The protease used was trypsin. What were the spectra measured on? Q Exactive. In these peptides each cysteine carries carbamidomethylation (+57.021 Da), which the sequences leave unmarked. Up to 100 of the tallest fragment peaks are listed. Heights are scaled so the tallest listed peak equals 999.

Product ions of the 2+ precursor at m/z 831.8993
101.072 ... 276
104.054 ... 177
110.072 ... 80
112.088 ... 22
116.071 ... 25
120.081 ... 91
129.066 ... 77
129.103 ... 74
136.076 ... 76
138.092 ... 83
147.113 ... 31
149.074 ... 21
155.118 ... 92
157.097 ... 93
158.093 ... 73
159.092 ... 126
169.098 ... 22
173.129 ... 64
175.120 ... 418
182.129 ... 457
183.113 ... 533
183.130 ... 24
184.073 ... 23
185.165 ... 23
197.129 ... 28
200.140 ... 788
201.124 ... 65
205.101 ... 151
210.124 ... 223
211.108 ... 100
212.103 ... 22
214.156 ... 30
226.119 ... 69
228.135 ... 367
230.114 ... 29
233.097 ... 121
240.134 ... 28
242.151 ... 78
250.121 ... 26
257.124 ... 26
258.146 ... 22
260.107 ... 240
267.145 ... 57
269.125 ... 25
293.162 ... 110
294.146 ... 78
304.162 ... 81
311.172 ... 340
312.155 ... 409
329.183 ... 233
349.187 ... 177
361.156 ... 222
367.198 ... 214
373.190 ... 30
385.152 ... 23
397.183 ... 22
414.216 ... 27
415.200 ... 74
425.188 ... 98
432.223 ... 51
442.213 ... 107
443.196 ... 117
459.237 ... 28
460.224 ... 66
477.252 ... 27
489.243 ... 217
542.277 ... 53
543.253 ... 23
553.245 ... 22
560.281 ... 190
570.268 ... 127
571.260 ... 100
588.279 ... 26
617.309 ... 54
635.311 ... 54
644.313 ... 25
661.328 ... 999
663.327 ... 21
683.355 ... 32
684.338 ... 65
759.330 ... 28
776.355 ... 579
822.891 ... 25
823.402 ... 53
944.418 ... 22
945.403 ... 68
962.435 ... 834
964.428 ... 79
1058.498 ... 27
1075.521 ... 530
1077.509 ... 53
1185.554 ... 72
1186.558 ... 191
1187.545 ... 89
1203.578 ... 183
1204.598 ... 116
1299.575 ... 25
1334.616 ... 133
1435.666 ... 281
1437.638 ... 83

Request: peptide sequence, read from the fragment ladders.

Precursor at m/z 831.8993 and 2+, hence neutral mass 1661.784 Da.

y series, C-terminal residue first, counted from water plus a proton (19.018):
y1 175.120: +156.102 = R
y2 304.162: +129.042 = E
y3 432.223: +128.061 = Q
y4 489.243: +57.020 = G
y5 560.281: +71.038 = A
y6 661.328: +101.047 = T
y7 776.355: +115.027 = D
y8 962.435: +186.080 = W
y9 1075.521: +113.086 = L/I
y10 1203.578: +128.057 = Q
y11 1334.616: +131.038 = M
y12 1435.666: +101.050 = T
From the end of the y ladder to the whole peptide (MH+): 227.13 = maybe A + R, or L/I + N, or Q + V; order not shown

The b series is read from the N-terminus and starts from a proton (1.007):
b2 228.135: +227.128 = maybe A + R, or L/I + N, or Q + V; order not shown
b3 329.183: +101.048 = T
b4 460.224: +131.041 = M
b5 588.279: +128.055 = Q

What the steps support is [gap 227.128]TMQLWDTAGQER; they leave the rest open. L is written for L/I.

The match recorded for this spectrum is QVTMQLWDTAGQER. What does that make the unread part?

The gap of 227.128 is QV, calculated 227.127.
Its calculated mass is 1661.783 Da, and the precursor gives 1661.784.

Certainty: almost certain, 99%
Matched peaks: 661.328 y6, 962.435 y8, 200.140 a2, 776.355 y7, 183.113 int. VT-H2O, 1075.521 y9, 175.120 y1, 312.155 b3-NH3, 228.135 b2, 311.172 b3-H2O, 1435.666 y12, 101.072 a1, 260.107 int. MQ, 329.183 b3, 210.124 b2-H2O, 361.156 int. TMQ, 489.243 y4, 1186.558 y10-NH3, 560.281 y5, 1203.578 y10, 104.054 immonium M, 205.101 int. TM-CO, 1334.616 y11, 570.268 b5-H2O, 159.092 immonium W, 233.097 int. TM, 443.196 b4-NH3, 442.213 b4-H2O, 211.108 b2-NH3, 571.260 b5-NH3, 304.162 y2, 242.151 int. QL, 129.066 int. AG, 415.200 int. LWD, 158.093 y1-NH3, 945.403 y8-NH3, 460.224 b4, 684.338 b6-NH3, 201.124 int. VT, 173.129 int. VT-CO, 432.223 y3, 683.355 b6-H2O, 214.156 int. QL-CO, 373.190 int. MQL, 230.114 int. TAG, 759.330 y7-NH3, 1058.498 y9-NH3, 257.124 int. AGQ, 588.279 b5, 822.891 prec-H2O++, 543.253 y5-NH3, 944.418 y8-H2O, 212.103 int. TAG-H2O, 112.088 immonium R-NH3